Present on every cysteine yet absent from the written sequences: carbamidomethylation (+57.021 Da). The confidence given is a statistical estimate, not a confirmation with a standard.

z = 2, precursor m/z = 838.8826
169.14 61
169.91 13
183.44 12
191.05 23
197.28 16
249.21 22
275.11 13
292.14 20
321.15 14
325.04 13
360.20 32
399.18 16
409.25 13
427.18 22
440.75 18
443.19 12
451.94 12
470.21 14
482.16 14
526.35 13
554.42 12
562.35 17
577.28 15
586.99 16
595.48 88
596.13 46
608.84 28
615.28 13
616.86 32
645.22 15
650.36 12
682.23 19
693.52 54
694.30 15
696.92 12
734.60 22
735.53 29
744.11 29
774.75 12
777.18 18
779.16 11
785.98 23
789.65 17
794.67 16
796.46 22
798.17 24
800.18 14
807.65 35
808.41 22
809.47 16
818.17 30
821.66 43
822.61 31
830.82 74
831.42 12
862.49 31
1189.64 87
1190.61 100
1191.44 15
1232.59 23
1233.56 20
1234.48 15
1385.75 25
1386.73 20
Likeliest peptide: (+43.01)-M(+15.99)TPVPDDTQASDGRK
Confidence in the match: strong
Modified residues: carbamylation on the N-terminus and oxidation on M1
Elemental formula: C66H109N21O28S
Calculated mass: 1675.7472 Da
Intensity explained: 33%
Annotated peaks:
595.48,y11++
1189.64,y11+
830.82,precursor-NH3++
693.52,y13++
360.20,y3+
862.49,y8+
744.11,y14++
1385.75,y13+
191.05,b1+
292.14,b2+
1386.73,y13+ 13C
682.23,b6-H2O+
562.35,y5+
470.21,b4-H2O+

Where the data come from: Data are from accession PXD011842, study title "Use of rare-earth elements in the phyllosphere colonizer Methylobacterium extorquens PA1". The origin of the sample is Methylorubrum extorquens PA1. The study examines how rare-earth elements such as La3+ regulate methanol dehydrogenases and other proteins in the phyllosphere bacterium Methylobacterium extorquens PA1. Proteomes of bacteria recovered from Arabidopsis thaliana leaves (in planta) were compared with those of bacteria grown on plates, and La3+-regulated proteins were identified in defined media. Experimental condition: strain: PA1; material: bacterial cells. The protease here was trypsin. Spectra were acquired by HCD fragmentation; the instrument was Orbitrap Fusion. Fragment masses are of low resolution, good to about 0.5 m/z.